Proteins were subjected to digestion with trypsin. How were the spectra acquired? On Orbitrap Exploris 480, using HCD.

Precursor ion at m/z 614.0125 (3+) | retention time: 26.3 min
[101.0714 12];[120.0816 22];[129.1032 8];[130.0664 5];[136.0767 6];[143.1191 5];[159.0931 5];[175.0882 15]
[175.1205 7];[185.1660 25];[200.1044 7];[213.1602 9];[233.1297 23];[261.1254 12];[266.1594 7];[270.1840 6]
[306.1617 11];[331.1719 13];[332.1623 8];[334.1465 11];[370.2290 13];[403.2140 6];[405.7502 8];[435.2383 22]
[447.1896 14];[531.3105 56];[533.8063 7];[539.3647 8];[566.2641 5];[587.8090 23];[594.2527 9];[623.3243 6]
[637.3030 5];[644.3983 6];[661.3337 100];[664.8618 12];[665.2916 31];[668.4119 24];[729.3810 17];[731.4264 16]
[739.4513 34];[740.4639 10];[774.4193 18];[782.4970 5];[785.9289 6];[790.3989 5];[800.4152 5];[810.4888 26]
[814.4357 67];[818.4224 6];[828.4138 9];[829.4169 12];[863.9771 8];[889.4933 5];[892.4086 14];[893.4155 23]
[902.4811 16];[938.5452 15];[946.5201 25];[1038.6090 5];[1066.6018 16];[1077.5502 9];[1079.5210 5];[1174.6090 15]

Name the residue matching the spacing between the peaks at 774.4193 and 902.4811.
The residue mass of glutamine (Q) is 128.0586, which matches the gap of 128.0618.

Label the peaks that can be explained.
immonium Q: 101.0714
immonium Y: 136.0767
y_1: 175.1205
b_5²⁺: 270.1840
y_5²⁺: 331.1719
b_7²⁺: 370.2290
b_8²⁺: 405.7502
y_3: 435.2383
b_10²⁺: 533.8063
b_5: 539.3647
y_5: 661.3337
b_6: 668.4119
b_7: 739.4513
y_6: 774.4193
a_8: 782.4970
y_14²⁺: 785.9289
b_8: 810.4888
y_7: 902.4811
b_9: 938.5452
a_10: 1038.6090
b_10: 1066.6018

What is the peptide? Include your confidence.
RLVGLEAAQQLPEPYR (confidence 0.99)

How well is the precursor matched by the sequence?
By calculation the m/z is 614.0074, which means an error of +8.4 ppm.